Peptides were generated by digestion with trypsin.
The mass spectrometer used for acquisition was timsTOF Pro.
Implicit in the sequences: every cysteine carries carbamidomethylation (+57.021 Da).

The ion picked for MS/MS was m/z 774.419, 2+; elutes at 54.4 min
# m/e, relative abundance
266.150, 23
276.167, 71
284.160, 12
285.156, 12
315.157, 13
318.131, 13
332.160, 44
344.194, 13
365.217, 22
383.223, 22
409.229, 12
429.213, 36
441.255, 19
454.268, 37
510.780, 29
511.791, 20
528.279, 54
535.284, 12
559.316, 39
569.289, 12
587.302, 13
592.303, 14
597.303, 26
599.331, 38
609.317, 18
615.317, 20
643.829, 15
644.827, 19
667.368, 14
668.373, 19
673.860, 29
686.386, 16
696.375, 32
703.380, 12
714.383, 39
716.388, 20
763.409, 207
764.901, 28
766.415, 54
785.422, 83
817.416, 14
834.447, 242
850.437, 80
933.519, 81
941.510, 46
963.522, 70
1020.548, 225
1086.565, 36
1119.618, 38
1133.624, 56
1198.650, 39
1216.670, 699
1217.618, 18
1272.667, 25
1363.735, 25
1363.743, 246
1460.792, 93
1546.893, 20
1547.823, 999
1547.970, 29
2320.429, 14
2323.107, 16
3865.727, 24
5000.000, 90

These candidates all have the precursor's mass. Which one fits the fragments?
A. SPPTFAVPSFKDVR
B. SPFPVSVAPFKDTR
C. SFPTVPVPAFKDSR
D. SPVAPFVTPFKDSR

Answer: B
The b and y ions that match come to 2 for A, 17 for B, 3 for C and 5 for D.

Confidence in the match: almost certain
Annotation:
- prec, 1547.82
- y11, 1216.67
- y7, 834.45
- y9, 1020.55
- y6, 763.41
- y13, 1460.79
- b8, 785.42
- y8, 933.52
- y2, 276.17
- b5, 528.28
- b3, 332.16
- y11-H2O, 1198.65
- b7, 714.38
- y10, 1119.62
- int(PVSVA), 454.27
- b4, 429.21
- b7-H2O, 696.38
- y12-NH3 2+, 673.86
- y9 2+, 510.78
- b6-H2O, 597.30
- b12, 1272.67
- y12, 1363.74
- int(PVS-H2O), 266.15
- b6, 615.32
- a7, 686.39
- y7-NH3, 817.42
- int(PVS), 284.16